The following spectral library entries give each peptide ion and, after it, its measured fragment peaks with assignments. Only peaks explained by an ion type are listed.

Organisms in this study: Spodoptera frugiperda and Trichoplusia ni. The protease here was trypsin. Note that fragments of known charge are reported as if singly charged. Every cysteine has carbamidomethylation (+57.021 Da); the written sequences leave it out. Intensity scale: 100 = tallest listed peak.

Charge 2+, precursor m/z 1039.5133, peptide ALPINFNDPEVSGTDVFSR
- 120.081 [3] (Imm-F)
- 157.133 [6] (a2)
- 175.119 [6] (y1)
- 183.149 [32] (int. LP-28)
- 185.128 [4] (b2)
- 211.144 [16] (int. LP)
- 227.102 [3] (int. PE)
- 228.134 [2] (int. IN)
- 234.124 [7] (int. NF-28)
- 262.118 [9] (int. NF)
- 262.150 [4] (y2)
- 282.181 [10] (b3)
- 325.187 [30] (int. PIN)
- 376.161 [2] (int. NFN)
- 377.144 [2] (int. FND)
- 392.192 [2] (y3-17)
- 409.219 [7] (y3)
- 472.255 [7] (int. PINF)
- 491.188 [6] (int. NFND)
- 492.282 [2] (b5-17)
- 508.288 [18] (y4)
- 586.299 [2] (int. PINFN)
- 623.315 [3] (y5)
- 701.325 [14] (int. PINFND)
- 724.365 [2] (y6)
- 781.384 [9] (y7)
- 851.393 [1] (y8-17)
- 868.415 [23] (y8)
- 967.484 [11] (y9)
- 1078.514 [1] (y10-18)
- 1096.521 [4] (y10)
- 1175.564 [6] (y11-18)
- 1193.579 [100] (y11)
- 1308.605 [10] (y12)
- 1405.633 [3] (y13-17)
- 1422.647 [13] (y13)
- 1569.715 [8] (y14)
- 1666.733 [1] (y15-17)
- 1683.761 [8] (y15)
- 1796.841 [2] (y16)
- 1876.871 [2] (y17-17)
How sure: 99%

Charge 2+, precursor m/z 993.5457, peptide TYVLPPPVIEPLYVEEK
- 129.102 [4] (y1-18)
- 130.086 [3] (y1-17)
- 136.076 [8] (Imm-Y)
- 147.113 [6] (y1)
- 167.118 [5] (int. PP-28)
- 169.133 [8] (int. PV-28)
- 183.149 [3] (int. LP-28)
- 185.165 [3] (int. VL-28)
- 195.113 [8] (int. PP)
- 197.128 [8] (int. PV)
- 211.144 [4] (int. LP)
- 213.160 [2] (int. VL)
- 235.144 [2] (int. YV-28)
- 237.123 [33] (a2)
- 258.145 [7] (y2-18)
- 263.139 [3] (int. YV)
- 265.118 [100] (b2)
- 276.155 [8] (y2)
- 294.182 [7] (int. PPV)
- 310.211 [3] (int. VLP)
- 346.176 [2] (b3-18)
- 364.186 [43] (b3)
- 374.209 [5] (int. PLY)
- 387.187 [6] (y3-18)
- 391.234 [8] (int. PPPV)
- 405.198 [4] (y3)
- 407.265 [6] (int. VLPP)
- 439.255 [5] (int. PVIE)
- 473.274 [2] (int. YVLP)
- 504.263 [3] (y4)
- 504.321 [6] (int. PPPVI)
- 536.308 [10] (int. PPVIE)
- 602.318 [4] (int. PLYVE)
- 633.360 [11] (int. PPPVIE)
- 667.326 [4] (y5)
- 731.357 [2] (int. PLYVEE)
- 877.465 [24] (y7)
- 988.497 [2] (y8-18)
- 1119.592 [8] (y9)
- 1218.663 [3] (y10)
- 1315.713 [22] (y11)
- 1412.765 [60] (y12)
- 1509.817 [34] (y13)
How sure: 99%

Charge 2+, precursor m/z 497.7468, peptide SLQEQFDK
- 120.081 [19] (Imm-F)
- 129.102 [39] (y1-18)
- 130.086 [26] (y1-17)
- 147.113 [42] (y1)
- 173.128 [100] (a2)
- 183.113 [14] (b2-18)
- 201.123 [25] (b2)
- 262.140 [13] (y2)
- 409.208 [15] (y3)
- 520.239 [7] (y4-17)
- 666.309 [7] (y5)
- 777.341 [14] (y6-17)
How sure: 90%

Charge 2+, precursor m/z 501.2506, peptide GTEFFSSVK
- 120.081 [100] (Imm-F)
- 129.102 [39] (y1-18)
- 130.086 [30] (y1-17)
- 131.082 [64] (a2)
- 141.066 [78] (b2-18)
- 147.113 [59] (y1)
- 159.077 [43] (b2)
- 207.113 [4] (int. FS-28)
- 228.171 [4] (y2-18)
- 235.107 [7] (int. FS)
- 246.181 [23] (y2)
- 249.123 [13] (int. EF-28)
- 267.149 [13] (int. FF-28)
- 270.109 [37] (b3-18)
- 277.118 [14] (int. EF)
- 295.144 [17] (int. FF)
- 304.130 [20] (int. FSS-18)
- 322.140 [5] (int. FSS)
- 333.213 [33] (y3)
- 382.176 [5] (int. FFS)
- 402.234 [6] (y4-18)
- 406.177 [12] (int. EFF-18)
- 420.246 [68] (y4)
- 424.187 [4] (int. EFF)
- 549.304 [4] (y5-18)
- 567.314 [72] (y5)
- 714.382 [57] (y6)
- 825.413 [14] (y7-18)
- 843.425 [32] (y7)
How sure: 99%

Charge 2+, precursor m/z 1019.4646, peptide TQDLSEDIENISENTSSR
- 175.119 [14] (y1)
- 201.123 [13] (int. LS)
- 212.103 [5] (b2-18)
- 217.081 [4] (int. SE)
- 229.118 [8] (int. DL)
- 230.113 [46] (b2)
- 244.093 [14] (int. QD)
- 262.151 [7] (y2)
- 298.139 [6] (int. DLS-18)
- 316.149 [9] (int. DLS)
- 327.130 [8] (b3-18)
- 328.113 [14] (b3-17)
- 332.108 [11] (int. SED)
- 345.140 [100] (b3)
- 349.182 [13] (y3)
- 357.175 [9] (int. QDL)
- 430.230 [9] (a4)
- 445.193 [8] (int. DLSE)
- 450.231 [11] (y4)
- 458.225 [11] (b4)
- 545.256 [6] (b5)
- 564.273 [23] (y5)
- 656.287 [4] (b6-18)
- 674.302 [4] (b6)
- 693.316 [13] (y6)
- 763.325 [4] (y7-17)
- 771.312 [6] (b7-18)
- 780.347 [76] (y7)
- 789.325 [8] (b7)
- 893.430 [21] (y8)
- 990.451 [5] (y9-17)
- 1007.474 [40] (y9)
- 1118.506 [5] (y10-18)
- 1119.494 [7] (y10-17)
- 1136.516 [61] (y10)
- 1232.579 [5] (y11-17)
- 1249.603 [43] (y11)
- 1347.601 [5] (y12-17)
- 1364.627 [36] (y12)
- 1475.651 [7] (y13-18)
- 1493.672 [24] (y13)
- 1562.690 [9] (y14-18)
- 1580.702 [46] (y14)
- 1693.788 [10] (y15)
- 1808.811 [17] (y16)
How sure: 99%

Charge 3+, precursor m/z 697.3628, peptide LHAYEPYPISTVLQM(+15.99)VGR
- 110.072 [51] (Imm-H)
- 136.076 [100] (Imm-Y)
- 158.092 [9] (y1-17)
- 175.119 [49] (y1)
- 232.140 [12] (y2)
- 234.124 [9] (b4-18^2+)
- 251.150 [24] (b2)
- 322.187 [18] (b3)
- 485.250 [10] (b4)
- 542.306 [14] (y5-64)
- 606.304 [18] (y5)
- 614.293 [50] (b5)
- 655.389 [38] (y6-64)
- 711.344 [24] (b6)
- 719.387 [38] (y6)
- 846.417 [13] (a7)
- 856.401 [10] (b7-18)
- 874.408 [77] (b7)
- 942.536 [59] (y9-64)
- 971.466 [16] (b8)
- 1006.536 [25] (y9)
- 1152.673 [11] (y11-64)
How sure: 99%